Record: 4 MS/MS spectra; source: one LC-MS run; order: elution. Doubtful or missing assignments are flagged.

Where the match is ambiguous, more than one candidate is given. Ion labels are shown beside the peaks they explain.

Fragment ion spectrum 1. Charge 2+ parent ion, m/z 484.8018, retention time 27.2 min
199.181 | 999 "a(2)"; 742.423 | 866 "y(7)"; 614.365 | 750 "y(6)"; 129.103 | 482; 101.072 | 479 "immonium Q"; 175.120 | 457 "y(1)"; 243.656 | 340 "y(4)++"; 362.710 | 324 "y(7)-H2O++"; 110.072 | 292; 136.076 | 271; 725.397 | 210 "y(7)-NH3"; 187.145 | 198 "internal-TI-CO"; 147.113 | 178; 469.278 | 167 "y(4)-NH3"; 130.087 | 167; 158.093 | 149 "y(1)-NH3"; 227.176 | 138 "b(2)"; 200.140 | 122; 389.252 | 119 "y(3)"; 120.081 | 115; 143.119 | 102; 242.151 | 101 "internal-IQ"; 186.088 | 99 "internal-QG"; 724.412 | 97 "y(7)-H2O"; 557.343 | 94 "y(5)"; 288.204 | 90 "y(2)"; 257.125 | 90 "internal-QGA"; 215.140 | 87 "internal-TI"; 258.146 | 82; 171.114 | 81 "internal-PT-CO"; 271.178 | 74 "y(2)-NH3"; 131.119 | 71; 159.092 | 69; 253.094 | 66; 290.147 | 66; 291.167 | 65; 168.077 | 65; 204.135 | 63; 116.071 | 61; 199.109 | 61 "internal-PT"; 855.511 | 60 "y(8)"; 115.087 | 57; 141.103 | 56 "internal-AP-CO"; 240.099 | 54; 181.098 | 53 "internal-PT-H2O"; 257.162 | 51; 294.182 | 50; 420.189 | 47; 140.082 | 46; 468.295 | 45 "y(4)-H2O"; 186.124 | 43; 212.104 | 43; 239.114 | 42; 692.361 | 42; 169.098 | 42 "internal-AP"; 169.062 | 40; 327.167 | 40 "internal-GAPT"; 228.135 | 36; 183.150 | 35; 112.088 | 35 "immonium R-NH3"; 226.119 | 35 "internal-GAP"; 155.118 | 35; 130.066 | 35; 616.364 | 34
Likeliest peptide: LIQGAPTIR
Certainty: 99%
Modifications: none | Theoretical neutral mass: 967.5815 Da | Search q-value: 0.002 | Residues whose order the peaks leave open: none

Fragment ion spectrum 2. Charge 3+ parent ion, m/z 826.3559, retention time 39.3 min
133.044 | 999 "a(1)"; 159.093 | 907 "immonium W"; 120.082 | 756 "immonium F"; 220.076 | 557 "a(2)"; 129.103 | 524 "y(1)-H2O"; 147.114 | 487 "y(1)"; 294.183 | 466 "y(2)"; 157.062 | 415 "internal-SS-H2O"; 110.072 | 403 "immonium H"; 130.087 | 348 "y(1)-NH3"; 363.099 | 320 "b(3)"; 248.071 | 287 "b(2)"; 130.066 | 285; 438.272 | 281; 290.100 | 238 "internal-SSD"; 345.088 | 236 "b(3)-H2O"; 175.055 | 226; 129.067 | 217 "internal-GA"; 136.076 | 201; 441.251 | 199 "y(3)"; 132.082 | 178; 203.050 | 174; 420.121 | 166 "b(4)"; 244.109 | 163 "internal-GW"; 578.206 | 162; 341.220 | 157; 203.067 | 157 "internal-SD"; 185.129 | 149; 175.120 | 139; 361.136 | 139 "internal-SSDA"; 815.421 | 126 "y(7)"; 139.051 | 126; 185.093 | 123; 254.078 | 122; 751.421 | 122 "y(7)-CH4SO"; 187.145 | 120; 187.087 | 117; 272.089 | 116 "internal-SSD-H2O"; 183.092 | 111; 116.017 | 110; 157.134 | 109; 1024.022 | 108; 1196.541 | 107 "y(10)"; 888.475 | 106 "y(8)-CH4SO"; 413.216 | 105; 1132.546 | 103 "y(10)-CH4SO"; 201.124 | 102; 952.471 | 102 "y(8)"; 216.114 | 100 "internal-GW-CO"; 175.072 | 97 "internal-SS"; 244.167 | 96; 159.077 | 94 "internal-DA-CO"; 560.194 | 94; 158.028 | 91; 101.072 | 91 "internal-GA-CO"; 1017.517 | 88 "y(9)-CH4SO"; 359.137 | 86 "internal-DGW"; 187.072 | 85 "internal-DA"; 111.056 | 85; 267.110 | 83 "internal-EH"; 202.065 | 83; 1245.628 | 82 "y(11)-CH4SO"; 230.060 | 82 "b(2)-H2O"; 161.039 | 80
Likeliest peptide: C(+57.02)SDGWSSDATTLDEHGAM(+15.99)VFFK
Certainty: 90%
Modifications: carbamidomethylation on C1 and oxidation on M18 | Theoretical neutral mass: 2476.0311 Da | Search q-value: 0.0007 | Protein: Hemopexin (HPX, F6X1I8) | Position in protein: 52-73 | Organism: Equus caballus | Residues whose order the peaks leave open: C1-S2, W5-L12, D13-E14, G16-V19

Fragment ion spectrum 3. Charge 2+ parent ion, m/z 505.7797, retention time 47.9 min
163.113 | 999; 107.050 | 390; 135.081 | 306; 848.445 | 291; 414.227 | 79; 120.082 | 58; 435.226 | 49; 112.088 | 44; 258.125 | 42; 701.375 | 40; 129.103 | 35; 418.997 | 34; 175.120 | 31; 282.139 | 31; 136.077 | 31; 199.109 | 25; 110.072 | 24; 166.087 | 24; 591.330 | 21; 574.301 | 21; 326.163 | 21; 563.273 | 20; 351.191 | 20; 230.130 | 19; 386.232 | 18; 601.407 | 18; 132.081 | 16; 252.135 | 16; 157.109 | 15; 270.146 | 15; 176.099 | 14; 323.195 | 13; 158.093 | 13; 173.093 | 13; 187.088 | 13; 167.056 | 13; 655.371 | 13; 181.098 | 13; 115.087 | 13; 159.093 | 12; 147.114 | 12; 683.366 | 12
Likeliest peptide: no reliable match

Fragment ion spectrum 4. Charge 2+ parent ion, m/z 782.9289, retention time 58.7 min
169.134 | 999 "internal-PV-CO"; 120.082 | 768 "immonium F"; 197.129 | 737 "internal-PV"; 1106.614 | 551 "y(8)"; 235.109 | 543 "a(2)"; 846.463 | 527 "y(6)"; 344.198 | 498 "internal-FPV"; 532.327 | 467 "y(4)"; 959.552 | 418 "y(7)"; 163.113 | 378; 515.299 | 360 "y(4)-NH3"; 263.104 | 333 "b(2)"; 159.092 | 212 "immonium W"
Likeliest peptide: DFPVFLWQPFLR
Certainty: 90%
Modifications: none | Theoretical neutral mass: 1563.8238 Da | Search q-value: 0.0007 | Protein: Niban apoptosis regulator 1 (NIBAN1, A0A9L0THA7) | Position in protein: 161-172 | Organism: Equus caballus | Residues whose order the peaks leave open: D1-F2, P3-V4, W7-Q8, P9-R12

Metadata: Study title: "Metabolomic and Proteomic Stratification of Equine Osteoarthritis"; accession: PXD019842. The sample derives from Equus caballus. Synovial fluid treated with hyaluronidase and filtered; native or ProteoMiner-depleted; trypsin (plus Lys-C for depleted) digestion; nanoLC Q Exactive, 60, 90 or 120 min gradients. Protease for the digest: trypsin. Recorded on Q Exactive.